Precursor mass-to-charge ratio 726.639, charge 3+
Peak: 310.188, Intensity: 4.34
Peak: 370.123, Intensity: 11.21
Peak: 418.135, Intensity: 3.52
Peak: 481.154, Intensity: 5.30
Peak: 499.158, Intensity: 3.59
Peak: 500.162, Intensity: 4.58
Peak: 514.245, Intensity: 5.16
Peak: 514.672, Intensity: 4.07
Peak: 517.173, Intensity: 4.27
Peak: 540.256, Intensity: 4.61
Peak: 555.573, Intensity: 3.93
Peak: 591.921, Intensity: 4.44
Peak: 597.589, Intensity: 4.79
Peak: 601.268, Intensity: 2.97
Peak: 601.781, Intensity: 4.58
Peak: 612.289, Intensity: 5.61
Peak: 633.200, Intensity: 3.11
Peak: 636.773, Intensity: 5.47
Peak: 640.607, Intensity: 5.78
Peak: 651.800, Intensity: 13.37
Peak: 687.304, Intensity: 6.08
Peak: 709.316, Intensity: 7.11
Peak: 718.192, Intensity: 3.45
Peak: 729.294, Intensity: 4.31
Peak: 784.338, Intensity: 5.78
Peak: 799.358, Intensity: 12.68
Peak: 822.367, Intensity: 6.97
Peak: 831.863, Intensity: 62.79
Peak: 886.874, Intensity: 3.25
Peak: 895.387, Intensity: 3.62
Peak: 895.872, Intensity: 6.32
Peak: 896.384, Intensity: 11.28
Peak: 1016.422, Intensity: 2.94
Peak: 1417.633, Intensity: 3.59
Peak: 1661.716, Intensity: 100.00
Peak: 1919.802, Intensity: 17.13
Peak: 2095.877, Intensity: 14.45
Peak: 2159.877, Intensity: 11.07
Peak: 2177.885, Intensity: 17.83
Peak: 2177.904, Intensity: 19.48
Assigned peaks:
514.245: y8++
601.268: y10++
651.800: y11++
1417.633: y12+
709.316: y12++
1661.716: y14+
895.872: y15++
597.589: y15+++
1919.802: y16+
640.607: y16+++
517.173: b4+
822.367: y14-H2O++
886.874: y15-H2O++
1016.422: y17-NH3++
370.123: b3-H2O+
499.158: b4-H2O+
2177.885: p+
Best hit: EEEEPM[Oxidation]DTSSVNHTEHYK
Chance of being right: 90%
Intensity explained: 51%; Backbone bonds with an ion: 7 of 17; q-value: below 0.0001; Protein: Heteroous nuclear ribonucleoprotein R (HNRNPR, A0A3Q1NB36); Location: 27-44

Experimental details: The sample was taken from Bos taurus. The study follows proteome changes across preimplantation development of bovine embryos produced in vivo in superovulated, inseminated donor cows. Pools of embryos at successive stages (8-12 cell, morula, compact morula, blastocyst in these runs) were compared by label-free spectral counting, with pairwise comparisons between consecutive stages. Recorded for this sample: strain: Holstein (donor dams); material: pooled embryos; setting: developed in vivo; time: blastocyst. Proteolysis: trypsin. The instrument used was timsTOF Pro.